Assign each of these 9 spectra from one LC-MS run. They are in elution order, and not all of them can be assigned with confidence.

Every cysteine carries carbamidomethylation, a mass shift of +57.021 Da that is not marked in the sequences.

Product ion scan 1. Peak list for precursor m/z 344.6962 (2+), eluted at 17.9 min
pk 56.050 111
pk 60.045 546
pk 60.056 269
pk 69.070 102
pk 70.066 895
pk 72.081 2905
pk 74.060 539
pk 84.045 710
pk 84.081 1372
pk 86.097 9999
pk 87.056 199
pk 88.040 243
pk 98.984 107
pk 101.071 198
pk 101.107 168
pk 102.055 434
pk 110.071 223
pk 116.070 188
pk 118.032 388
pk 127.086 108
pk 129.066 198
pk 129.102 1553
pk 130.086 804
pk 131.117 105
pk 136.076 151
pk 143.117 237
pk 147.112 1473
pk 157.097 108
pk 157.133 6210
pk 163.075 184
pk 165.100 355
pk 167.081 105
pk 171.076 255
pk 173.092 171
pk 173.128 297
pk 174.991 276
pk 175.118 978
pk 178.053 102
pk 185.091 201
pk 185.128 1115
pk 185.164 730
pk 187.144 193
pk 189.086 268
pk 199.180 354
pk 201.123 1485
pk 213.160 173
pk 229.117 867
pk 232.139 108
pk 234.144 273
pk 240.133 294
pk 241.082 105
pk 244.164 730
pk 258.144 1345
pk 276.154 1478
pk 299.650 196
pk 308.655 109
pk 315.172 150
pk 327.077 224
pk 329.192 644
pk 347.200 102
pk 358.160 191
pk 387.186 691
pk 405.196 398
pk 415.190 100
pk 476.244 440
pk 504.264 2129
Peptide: no peptide assigned

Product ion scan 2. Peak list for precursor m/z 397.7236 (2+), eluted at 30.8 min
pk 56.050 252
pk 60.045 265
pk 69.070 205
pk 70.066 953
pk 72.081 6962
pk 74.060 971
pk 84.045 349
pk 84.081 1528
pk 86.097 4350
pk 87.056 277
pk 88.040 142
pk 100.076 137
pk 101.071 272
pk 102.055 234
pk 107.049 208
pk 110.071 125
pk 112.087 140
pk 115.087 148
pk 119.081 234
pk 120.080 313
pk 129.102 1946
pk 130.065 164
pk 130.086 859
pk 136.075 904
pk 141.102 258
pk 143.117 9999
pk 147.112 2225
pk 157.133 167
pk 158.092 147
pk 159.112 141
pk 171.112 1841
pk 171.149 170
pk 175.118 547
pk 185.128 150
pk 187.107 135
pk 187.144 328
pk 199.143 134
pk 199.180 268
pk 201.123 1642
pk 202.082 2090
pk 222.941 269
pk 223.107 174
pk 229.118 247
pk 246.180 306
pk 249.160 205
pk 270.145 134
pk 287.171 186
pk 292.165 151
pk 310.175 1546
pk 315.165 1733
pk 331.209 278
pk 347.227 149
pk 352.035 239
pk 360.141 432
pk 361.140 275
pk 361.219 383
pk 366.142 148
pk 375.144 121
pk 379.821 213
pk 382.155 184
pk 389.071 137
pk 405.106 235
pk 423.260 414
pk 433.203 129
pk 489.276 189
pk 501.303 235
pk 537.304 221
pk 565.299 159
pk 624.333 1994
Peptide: AVSNLYK
ID confidence: 0.85
Not ruled out: something else - 0.15
Mass error: -1.0 ppm
Protein's organism: Saccharomyces cerevisiae
Residues the ladder does not order: A1-V2
Assignments: 60.045 immonium S | 72.081 immonium V | 84.081 immonium K-NH3 | 86.097 immonium L/I | 87.056 immonium N | 129.102 y1-H2O+ | 130.086 y1-NH3+ | 136.075 immonium Y | 143.117 a2+ | 147.112 y1+ | 159.112 internal-VS-CO | 171.112 b2+ | 187.107 internal-VS | 202.082 internal-SN | 292.165 y2-H2O+ | 310.175 y2+ | 315.165 internal-SNL | 423.260 y3+ | 537.304 y4+ | 624.333 y5+

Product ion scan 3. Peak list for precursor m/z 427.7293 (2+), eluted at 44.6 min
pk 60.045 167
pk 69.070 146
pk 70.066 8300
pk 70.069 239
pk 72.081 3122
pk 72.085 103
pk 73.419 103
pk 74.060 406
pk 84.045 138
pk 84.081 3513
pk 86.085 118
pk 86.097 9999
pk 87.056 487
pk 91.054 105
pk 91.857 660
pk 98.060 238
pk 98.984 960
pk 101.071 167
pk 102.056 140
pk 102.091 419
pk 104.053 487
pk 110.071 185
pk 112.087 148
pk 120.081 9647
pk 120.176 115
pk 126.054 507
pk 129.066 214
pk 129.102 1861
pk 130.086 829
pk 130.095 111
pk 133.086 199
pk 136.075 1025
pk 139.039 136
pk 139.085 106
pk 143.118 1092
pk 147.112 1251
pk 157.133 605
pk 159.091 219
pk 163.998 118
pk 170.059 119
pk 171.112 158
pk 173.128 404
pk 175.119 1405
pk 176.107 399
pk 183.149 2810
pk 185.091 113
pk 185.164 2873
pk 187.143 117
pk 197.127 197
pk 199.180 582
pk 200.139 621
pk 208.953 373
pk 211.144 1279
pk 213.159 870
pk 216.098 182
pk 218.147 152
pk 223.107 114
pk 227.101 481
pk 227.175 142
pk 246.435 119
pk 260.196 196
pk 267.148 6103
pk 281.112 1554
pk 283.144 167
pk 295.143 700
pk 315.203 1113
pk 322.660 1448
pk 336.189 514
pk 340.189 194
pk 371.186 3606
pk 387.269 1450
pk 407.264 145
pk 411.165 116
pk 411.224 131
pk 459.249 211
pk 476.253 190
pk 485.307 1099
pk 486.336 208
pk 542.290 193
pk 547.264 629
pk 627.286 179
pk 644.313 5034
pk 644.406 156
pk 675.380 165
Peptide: LPPGWER
ID confidence: 0.45
Not ruled out: something else - 0.55
Assignments: 70.066 immonium P | 84.045 immonium E-H2O | 86.097 immonium L/I | 102.056 immonium E | 112.087 immonium R-NH3 | 159.091 immonium W | 175.119 y1+ | 183.149 a2+ | 211.144 b2+ | 322.660 y5++ | 371.186 y6++ | 547.264 y4+ | 627.286 y5-NH3+ | 644.313 y5+

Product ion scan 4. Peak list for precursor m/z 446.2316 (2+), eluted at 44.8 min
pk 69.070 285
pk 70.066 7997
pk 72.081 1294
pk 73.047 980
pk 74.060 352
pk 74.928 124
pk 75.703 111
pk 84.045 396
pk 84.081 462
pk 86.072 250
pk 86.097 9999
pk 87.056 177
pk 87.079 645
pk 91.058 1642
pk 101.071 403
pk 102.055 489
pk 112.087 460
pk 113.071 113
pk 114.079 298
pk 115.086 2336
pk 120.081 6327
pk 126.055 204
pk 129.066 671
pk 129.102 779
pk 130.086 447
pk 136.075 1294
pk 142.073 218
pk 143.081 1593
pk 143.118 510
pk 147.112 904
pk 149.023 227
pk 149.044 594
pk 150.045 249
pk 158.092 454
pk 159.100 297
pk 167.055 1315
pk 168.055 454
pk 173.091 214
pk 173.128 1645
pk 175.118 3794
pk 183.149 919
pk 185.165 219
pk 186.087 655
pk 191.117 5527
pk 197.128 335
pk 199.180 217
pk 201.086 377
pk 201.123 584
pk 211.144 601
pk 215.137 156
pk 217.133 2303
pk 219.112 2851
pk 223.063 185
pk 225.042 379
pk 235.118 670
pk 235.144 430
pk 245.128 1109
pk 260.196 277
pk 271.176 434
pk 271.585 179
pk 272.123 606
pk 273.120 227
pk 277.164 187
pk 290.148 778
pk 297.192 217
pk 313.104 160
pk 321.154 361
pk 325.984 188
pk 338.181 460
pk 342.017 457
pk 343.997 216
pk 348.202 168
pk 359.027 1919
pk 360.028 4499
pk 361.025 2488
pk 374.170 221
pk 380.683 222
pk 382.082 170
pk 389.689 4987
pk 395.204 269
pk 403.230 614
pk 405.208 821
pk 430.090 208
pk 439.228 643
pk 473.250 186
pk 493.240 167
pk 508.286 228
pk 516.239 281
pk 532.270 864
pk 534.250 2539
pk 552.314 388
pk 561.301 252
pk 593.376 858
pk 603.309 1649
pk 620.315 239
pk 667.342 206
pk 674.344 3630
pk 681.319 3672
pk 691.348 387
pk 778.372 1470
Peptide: IPFETER
ID confidence: 0.80
Not ruled out: something else - 0.20
Assignments: 70.066 immonium P | 74.060 immonium T | 84.045 immonium E-H2O | 86.097 immonium L/I | 102.055 immonium E | 112.087 immonium R-NH3 | 120.081 immonium F | 158.092 y1-NH3+ | 175.118 y1+ | 183.149 a2+ | 211.144 b2+ | 217.133 internal-PF-CO | 245.128 internal-PF | 374.170 internal-PFE | 380.683 y6-H2O++ | 389.689 y6++ | 405.208 y3+ | 516.239 y4-H2O+ | 534.250 y4+ | 681.319 y5+ | 778.372 y6+

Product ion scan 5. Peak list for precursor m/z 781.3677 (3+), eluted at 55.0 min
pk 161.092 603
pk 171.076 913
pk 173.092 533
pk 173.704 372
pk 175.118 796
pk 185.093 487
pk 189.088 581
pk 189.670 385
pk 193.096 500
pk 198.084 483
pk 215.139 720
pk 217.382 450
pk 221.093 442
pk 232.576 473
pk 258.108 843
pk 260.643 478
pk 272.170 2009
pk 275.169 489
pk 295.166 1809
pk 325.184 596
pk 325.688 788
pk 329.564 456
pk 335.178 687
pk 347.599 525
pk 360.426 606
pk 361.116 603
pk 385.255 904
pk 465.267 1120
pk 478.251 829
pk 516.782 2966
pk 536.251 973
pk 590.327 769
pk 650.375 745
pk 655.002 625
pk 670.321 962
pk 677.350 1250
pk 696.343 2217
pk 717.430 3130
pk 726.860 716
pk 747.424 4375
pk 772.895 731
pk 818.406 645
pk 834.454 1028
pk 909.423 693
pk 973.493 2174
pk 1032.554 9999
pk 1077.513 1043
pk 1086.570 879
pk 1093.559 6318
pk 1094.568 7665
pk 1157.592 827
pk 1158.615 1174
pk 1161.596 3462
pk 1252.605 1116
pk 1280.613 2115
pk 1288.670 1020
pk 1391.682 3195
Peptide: no confident match

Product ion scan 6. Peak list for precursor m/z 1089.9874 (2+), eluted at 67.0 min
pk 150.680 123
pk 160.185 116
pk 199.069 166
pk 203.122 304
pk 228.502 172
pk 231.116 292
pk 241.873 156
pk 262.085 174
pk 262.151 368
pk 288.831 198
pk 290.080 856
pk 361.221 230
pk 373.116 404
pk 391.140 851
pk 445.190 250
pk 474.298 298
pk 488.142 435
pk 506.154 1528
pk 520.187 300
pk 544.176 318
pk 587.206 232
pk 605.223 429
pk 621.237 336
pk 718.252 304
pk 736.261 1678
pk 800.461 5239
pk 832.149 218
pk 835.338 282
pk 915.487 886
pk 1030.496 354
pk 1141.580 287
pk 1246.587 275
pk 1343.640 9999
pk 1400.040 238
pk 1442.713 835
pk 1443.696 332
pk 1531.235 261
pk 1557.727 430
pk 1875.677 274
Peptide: no confident match

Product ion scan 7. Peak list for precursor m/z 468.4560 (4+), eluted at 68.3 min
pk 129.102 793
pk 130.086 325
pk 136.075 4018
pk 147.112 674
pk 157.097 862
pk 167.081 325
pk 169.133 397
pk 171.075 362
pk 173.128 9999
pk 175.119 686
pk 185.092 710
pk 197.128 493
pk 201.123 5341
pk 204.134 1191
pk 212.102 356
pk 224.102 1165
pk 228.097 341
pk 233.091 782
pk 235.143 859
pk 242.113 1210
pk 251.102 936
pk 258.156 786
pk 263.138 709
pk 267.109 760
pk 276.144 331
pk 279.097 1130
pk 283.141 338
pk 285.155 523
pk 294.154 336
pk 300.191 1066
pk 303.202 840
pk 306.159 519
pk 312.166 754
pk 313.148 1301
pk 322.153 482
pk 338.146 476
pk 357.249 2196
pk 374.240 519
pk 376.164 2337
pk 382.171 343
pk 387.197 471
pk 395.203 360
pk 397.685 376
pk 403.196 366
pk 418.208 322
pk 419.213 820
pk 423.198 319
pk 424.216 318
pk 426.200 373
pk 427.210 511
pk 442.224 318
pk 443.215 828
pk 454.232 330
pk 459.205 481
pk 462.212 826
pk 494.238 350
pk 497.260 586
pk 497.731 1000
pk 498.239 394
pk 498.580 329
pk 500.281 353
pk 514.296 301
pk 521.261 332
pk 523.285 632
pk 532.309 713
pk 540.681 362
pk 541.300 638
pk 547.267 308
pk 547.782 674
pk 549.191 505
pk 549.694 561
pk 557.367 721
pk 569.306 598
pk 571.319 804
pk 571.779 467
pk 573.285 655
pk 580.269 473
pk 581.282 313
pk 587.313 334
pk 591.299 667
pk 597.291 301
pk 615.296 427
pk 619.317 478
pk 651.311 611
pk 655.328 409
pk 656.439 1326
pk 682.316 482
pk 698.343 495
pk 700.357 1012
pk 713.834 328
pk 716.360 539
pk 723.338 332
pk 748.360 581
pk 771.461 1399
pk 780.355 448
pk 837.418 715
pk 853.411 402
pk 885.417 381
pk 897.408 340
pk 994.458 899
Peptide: unknown

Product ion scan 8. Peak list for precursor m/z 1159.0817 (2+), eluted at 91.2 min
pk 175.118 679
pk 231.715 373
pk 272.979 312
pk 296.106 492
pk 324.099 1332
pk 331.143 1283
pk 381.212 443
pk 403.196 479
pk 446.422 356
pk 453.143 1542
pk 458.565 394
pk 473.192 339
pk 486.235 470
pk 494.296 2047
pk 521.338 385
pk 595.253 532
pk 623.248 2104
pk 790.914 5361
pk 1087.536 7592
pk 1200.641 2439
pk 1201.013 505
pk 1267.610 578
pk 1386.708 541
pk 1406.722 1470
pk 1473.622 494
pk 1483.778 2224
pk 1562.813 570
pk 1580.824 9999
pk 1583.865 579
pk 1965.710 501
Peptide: unknown

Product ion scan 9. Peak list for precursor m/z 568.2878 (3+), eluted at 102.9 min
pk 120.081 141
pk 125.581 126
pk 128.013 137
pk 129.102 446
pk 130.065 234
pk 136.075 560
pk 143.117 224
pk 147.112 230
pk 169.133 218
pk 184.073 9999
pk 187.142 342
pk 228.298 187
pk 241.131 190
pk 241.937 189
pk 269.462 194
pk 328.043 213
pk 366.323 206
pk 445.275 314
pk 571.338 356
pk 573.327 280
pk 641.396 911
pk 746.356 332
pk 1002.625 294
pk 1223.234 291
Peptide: unknown

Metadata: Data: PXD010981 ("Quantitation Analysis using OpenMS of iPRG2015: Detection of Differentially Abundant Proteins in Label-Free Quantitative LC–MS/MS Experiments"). Sampled organism(s): Saccharomyces cerevisiae. The sample: strain: S288c (ATCC 204508); material: tryptic digest of whole cells with spiked-in protein digests; spike-in mixture: sample 1. The protein sample was treated with trypsin for digestion. Run on Q Exactive, fragmented with HCD.